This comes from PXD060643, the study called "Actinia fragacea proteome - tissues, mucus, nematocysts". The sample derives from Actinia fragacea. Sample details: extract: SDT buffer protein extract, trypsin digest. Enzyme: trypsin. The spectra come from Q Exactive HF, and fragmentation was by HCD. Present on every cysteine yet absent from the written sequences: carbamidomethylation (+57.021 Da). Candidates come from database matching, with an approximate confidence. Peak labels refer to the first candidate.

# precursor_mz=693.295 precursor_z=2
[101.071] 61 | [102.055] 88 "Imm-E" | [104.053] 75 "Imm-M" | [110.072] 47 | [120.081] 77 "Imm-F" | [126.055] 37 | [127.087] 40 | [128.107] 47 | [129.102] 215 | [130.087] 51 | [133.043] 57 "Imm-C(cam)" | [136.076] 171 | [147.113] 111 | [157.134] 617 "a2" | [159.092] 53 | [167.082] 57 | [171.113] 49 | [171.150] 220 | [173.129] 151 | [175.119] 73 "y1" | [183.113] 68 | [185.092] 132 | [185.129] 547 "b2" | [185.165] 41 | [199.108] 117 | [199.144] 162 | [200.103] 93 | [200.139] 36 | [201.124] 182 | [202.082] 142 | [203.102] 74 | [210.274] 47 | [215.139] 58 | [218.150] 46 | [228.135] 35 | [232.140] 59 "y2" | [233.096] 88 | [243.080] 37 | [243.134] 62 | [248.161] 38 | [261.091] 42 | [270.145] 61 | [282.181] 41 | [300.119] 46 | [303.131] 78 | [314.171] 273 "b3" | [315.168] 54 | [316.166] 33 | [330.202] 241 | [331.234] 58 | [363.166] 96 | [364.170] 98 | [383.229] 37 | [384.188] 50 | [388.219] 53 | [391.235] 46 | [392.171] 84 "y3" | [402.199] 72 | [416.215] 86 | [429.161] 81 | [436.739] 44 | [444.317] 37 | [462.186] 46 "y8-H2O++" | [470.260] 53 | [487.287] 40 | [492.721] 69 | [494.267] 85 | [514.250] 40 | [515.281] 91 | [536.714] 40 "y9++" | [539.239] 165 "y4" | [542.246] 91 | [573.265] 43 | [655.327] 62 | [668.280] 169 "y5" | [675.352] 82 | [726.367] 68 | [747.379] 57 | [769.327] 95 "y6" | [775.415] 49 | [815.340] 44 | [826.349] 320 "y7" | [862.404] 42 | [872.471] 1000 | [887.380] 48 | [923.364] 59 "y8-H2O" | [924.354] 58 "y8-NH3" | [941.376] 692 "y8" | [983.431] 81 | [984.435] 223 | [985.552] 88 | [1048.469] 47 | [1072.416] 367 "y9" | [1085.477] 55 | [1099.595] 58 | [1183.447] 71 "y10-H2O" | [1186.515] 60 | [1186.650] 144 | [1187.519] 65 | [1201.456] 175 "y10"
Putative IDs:
1. ALEMN[Deamidated]GTEFCGR (confident)
Elemental formula: C56H88N16O21S2; Intensity explained: 38%; Cleavages seen: 10 of 11; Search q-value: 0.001; From protein: Serine/arginine-rich splicing factor 2 (LOC116296548, A0A6P8I620); Order not fixed by the main ion series: A1-L2